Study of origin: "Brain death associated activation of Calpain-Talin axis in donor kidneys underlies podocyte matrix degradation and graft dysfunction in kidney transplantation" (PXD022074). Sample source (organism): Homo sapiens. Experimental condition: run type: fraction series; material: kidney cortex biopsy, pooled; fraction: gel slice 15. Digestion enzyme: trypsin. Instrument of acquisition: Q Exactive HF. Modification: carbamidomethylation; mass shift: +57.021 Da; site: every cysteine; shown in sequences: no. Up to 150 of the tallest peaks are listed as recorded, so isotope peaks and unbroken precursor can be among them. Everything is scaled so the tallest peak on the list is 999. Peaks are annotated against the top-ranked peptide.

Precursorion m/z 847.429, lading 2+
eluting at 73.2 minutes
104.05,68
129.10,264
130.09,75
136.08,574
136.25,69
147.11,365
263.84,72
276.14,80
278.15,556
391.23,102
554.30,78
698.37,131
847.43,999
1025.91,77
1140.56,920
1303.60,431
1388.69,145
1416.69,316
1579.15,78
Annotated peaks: 104.05 -> imm M | 129.10 -> y1-H2O | 130.09 -> y1-NH3 | 136.08 -> imm Y | 147.11 -> y1 | 278.15 -> y2 | 391.23 -> y3 | 554.30 -> y4 | 847.43 -> parent²⁺ | 1140.56 -> b9 | 1303.60 -> b10 | 1416.69 -> b11
Interpretation: (+42.01)-CFVSYVRSVYLMK [30%]
Precursor neutral mass: 1692.843 Da